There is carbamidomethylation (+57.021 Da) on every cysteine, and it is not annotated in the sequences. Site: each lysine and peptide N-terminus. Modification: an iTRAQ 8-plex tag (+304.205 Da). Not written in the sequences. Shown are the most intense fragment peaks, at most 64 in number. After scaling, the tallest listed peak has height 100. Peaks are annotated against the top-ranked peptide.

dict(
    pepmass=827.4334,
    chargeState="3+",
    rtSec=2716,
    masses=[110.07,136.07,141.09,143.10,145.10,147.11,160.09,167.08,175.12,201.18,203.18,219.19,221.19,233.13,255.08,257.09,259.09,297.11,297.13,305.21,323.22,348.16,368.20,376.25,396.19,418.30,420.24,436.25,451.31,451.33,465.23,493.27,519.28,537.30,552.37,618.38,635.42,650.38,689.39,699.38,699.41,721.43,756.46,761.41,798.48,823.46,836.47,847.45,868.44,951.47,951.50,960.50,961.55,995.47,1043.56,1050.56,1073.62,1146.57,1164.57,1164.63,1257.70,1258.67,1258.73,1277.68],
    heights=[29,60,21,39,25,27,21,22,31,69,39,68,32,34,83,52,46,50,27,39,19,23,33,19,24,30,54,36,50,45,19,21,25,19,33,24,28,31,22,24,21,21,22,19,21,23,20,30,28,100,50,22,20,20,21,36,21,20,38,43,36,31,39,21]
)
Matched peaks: 951.47 (b6), 1164.57 (b8), 1050.56 (b7), 436.25 (b1), 552.37 (y2), 650.38 (b3), 699.41 (y3), 798.48 (y4), 721.43 (b4), 1277.68 (b9), 1146.57 (b8-18), 537.30 (b2)
What it could be: {"MTLADDVNLEEFVM(+15.99)TK": "confident"}
Modified residues: oxidation on M14
Explained intensity: 19%
Cleavages seen: 11 of 15
Measured neutral mass: 2479.278 Da
Order not shown by the fragments: E10-F12, T15-K16

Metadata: Species of origin: Arachis hypogaea. Sample conditions: run type: fraction series; material: shell; extract: high-pH reversed-phase peptide fraction; itraq channels: mixed treatment conditions. For digestion, trypsin was used. Acquisition instrument: TripleTOF 5600.